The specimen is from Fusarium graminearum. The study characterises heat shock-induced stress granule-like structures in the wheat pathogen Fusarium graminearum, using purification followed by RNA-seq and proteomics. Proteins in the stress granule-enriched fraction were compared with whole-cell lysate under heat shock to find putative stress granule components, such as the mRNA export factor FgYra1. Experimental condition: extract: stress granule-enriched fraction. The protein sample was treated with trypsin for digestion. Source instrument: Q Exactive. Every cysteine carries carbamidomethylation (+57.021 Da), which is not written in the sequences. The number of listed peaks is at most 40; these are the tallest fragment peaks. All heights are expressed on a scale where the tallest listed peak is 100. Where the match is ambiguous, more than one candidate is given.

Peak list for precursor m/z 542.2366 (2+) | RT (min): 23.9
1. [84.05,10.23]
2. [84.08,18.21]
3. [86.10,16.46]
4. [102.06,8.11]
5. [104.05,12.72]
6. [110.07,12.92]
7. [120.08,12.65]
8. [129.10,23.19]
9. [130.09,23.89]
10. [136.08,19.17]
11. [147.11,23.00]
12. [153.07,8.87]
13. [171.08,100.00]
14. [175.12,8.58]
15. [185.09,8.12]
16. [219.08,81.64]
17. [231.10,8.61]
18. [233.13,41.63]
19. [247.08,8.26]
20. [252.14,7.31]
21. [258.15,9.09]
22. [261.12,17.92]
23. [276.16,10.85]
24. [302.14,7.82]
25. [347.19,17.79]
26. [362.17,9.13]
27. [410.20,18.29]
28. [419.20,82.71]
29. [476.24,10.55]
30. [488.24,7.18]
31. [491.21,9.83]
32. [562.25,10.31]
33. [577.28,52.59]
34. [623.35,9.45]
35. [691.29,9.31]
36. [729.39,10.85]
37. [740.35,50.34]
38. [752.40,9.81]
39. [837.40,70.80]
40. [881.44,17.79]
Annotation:
  84.05 imm E-18
  84.08 imm K-17
  102.06 imm E
  104.05 imm M
  129.10 y1-18
  130.09 y1-17
  136.08 imm Y
  147.11 y1
  219.08 a2
  231.10 int TE
  233.13 int PY-28
  247.08 b2
  258.15 y2-18
  261.12 int PY
  276.16 y2
  302.14 int TEA
  347.19 y3
  362.17 int PYT
  410.20 y7-18(2+)
  419.20 y7(2+)
  476.24 y4
  491.21 int PYTE
  562.25 int PYTEA
  577.28 y5
  691.29 int PYTEAE
  740.35 y6
  837.40 y7
Best candidate: DMPYTEAEK 0.99
Modifications: none; Elemental formula: C46H70N10O18S; Precursor mass error: -0.3 ppm; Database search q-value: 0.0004; Residues whose order the peaks leave open: D1-M2